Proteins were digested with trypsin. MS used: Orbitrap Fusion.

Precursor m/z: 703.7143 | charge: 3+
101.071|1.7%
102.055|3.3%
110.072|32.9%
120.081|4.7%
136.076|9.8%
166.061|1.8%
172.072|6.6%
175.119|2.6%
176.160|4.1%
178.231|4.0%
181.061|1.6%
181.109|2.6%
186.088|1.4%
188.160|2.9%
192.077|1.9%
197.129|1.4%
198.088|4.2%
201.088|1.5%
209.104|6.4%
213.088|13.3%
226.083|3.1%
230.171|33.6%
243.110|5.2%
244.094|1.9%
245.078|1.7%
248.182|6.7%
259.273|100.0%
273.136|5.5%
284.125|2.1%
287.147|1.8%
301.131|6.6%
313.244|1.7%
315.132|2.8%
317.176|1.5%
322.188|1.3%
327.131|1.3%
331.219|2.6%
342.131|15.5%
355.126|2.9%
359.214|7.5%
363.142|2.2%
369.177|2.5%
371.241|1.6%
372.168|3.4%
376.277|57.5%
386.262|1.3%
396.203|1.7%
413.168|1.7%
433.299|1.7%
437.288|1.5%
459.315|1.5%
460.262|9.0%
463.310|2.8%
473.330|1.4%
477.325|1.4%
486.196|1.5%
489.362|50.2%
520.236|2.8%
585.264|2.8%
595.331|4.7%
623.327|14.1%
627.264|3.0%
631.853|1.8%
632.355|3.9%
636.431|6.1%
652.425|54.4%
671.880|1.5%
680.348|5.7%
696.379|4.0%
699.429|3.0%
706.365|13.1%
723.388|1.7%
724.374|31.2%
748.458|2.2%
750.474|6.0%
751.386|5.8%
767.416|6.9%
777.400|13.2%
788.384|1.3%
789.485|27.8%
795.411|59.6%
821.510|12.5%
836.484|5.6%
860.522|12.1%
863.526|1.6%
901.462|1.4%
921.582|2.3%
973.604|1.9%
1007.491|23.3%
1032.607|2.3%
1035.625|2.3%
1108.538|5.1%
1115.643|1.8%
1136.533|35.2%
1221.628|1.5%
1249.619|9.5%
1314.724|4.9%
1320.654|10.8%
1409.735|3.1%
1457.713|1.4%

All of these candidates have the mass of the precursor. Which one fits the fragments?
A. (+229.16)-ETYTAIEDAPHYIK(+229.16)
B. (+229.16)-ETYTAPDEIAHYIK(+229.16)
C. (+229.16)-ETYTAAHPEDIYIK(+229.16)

Final answer: B, (+229.16)-ETYTAPDEIAHYIK(+229.16). Matched b and y ions by option: 12 for A, 17 for B and 10 for C.

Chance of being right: 99%
Peak identities: immonium E 102.055 | immonium H 110.072 | immonium Y 136.076 | internal AH-CO 181.109 | internal AH 209.104 | internal PD 213.088 | tag ion 230.171 | internal DE 245.078 | internal HY-CO 273.136 | internal APD 284.125 | internal HY 301.131 | internal IAH 322.188 | a1+ 331.219 | internal PDE 342.131 | b1+ 359.214 | internal AHY 372.168 | y1+ 376.277 | internal APDE 413.168 | b2+ 460.262 | y2+ 489.362 | a3+ 595.331 | b3+ 623.327 | y3+ 652.425 | a4+ 696.379 | b4-H2O+ 706.365 | b4+ 724.374 | a5+ 767.416 | b5-H2O+ 777.400 | y4+ 789.485 | b5+ 795.411 | y5+ 860.522 | y6+ 973.604 | b7+ 1007.491 | a8+ 1108.538 | b8+ 1136.533 | a9+ 1221.628 | b9+ 1249.619 | y9+ 1314.724 | b10+ 1320.654 | b11+ 1457.713